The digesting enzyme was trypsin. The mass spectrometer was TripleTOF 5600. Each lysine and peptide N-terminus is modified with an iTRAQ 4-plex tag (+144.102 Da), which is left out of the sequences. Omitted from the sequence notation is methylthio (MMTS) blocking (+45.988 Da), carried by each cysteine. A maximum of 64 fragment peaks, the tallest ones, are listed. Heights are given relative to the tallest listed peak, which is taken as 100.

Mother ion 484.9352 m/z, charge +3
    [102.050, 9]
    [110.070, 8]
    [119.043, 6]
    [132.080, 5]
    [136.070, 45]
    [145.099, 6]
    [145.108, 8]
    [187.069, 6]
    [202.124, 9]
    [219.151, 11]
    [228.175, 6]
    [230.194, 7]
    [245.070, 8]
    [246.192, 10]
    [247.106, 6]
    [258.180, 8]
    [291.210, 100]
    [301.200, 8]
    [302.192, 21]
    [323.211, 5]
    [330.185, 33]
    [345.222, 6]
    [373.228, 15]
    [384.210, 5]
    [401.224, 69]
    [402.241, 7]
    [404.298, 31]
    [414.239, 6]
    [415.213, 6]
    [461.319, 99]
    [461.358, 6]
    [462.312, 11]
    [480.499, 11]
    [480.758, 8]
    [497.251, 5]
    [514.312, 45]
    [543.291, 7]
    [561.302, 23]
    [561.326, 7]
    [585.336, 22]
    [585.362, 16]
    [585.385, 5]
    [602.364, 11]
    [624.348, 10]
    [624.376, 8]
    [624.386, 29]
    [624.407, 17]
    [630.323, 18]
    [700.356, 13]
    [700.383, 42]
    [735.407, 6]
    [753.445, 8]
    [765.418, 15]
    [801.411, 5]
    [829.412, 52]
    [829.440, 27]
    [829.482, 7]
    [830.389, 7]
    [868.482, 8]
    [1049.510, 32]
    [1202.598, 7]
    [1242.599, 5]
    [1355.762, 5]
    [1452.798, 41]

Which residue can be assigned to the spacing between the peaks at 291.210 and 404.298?
The distance between the peaks is 113.088, which fits the residue mass of leucine or isoleucine (L/I), 113.084.

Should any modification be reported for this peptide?
No modification to report.

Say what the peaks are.
y1 = 291.210 | y2 = 404.298 | y3 = 461.319 | y4 = 624.386 | b2 = 330.185 | b3 = 401.224 | b4 = 514.312 | b5 = 585.336 | b6 = 700.383 | b7 = 829.412 | b9 = 1049.510 | y5-H2O = 735.407 | a2 = 302.192 | a3 = 373.228 | AD internal = 187.069 | intact tag = 145.108

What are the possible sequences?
{"GQALADEYGIK": "99%"}